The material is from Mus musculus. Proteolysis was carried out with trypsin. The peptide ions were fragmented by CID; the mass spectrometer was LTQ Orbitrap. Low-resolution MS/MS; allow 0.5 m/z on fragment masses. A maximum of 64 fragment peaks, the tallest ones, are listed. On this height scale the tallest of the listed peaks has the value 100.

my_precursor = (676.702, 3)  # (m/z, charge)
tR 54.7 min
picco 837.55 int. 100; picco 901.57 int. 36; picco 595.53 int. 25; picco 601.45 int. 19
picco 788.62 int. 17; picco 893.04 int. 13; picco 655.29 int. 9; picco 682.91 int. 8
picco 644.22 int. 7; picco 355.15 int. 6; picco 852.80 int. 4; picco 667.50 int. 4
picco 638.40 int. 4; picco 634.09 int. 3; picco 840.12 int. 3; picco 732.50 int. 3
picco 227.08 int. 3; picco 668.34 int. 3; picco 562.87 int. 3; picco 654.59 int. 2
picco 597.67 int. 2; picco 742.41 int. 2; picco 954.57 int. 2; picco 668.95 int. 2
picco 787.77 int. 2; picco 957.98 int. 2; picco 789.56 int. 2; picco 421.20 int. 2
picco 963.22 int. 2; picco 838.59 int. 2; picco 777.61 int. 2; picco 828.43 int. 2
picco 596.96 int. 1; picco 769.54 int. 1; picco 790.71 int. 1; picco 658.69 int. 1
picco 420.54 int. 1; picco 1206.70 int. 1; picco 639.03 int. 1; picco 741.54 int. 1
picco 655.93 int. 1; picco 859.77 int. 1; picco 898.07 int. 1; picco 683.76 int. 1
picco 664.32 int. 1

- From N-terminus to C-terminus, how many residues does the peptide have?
  Residue count: 19.

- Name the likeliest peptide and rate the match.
  LLQPLVGLEAAELGS(ph)PGKR
Match confidence: secure, 99%

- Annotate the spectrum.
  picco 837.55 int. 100 y_16 2+; picco 901.57 int. 36 y_17 2+; picco 595.53 int. 25 y_17-H2O 3+; picco 601.45 int. 19 y_17 3+
picco 788.62 int. 17 y_16-H3PO4 2+; picco 893.04 int. 13 n/a; picco 655.29 int. 9 n/a; picco 682.91 int. 8 y_13 2+
picco 644.22 int. 7 precursor-H3PO4 3+; picco 355.15 int. 6 b_3; picco 852.80 int. 4 y_17-H3PO4 2+; picco 667.50 int. 4 n/a
picco 638.40 int. 4 n/a; picco 634.09 int. 3 y_13-H3PO4 2+; picco 840.12 int. 3 n/a; picco 732.50 int. 3 y_14 2+
picco 227.08 int. 3 b_2; picco 668.34 int. 3 n/a; picco 562.87 int. 3 n/a; picco 654.59 int. 2 y_12 2+
picco 597.67 int. 2 y_11 2+; picco 742.41 int. 2 n/a; picco 954.57 int. 2 n/a; picco 668.95 int. 2 n/a
picco 787.77 int. 2 n/a; picco 957.98 int. 2 y_18 2+; picco 789.56 int. 2 n/a; picco 421.20 int. 2 n/a
picco 963.22 int. 2 n/a; picco 838.59 int. 2 n/a; picco 777.61 int. 2 n/a; picco 828.43 int. 2 n/a
picco 596.96 int. 1 n/a; picco 769.54 int. 1 n/a; picco 790.71 int. 1 n/a; picco 658.69 int. 1 n/a
picco 420.54 int. 1 n/a; picco 1206.70 int. 1 n/a; picco 639.03 int. 1 n/a; picco 741.54 int. 1 n/a
picco 655.93 int. 1 n/a; picco 859.77 int. 1 n/a; picco 898.07 int. 1 n/a; picco 683.76 int. 1 n/a
picco 664.32 int. 1 n/a